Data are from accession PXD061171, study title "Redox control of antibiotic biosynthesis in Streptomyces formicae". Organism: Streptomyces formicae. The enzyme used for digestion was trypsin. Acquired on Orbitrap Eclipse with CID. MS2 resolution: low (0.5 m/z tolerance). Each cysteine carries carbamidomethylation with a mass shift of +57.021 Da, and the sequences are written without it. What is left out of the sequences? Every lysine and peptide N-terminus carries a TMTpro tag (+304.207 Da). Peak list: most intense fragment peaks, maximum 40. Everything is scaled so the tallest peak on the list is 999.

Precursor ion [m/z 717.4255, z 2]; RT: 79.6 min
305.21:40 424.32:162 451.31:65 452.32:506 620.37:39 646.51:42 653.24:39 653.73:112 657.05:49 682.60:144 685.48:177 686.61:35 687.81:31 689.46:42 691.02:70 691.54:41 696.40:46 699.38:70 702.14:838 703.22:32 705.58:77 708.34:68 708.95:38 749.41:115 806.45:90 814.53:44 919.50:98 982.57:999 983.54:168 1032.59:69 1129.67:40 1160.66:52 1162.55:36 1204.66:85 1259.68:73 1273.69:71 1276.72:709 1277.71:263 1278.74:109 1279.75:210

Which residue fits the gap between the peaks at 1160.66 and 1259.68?
The gap comes to 99.02. The residue that fits is valine (V), residue mass 99.07.

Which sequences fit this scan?
FPAEGIIQVR
Est. probability: 0.99

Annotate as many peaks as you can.
982.57 (y9), 452.32 (b1), 685.48 (y6), 983.54 (y9 isotope), 424.32 (a1), 749.41 (b4), 919.50 (b6), 806.45 (b5), 1259.68 (b9), 1032.59 (b7), 708.34 (precursor-H2O++), 1160.66 (b8), 814.53 (y7), 620.37 (b3), 686.61 (y6 isotope)

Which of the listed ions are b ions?
b1, b3, b4, b5, b6, b7, b8 and b9.

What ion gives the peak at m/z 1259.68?
The ion observed at m/z 1259.68 is b9. It represents the first 9 residues (FPAEGIIQV), charge 1+.

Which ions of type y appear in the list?
y6, y7 and y9.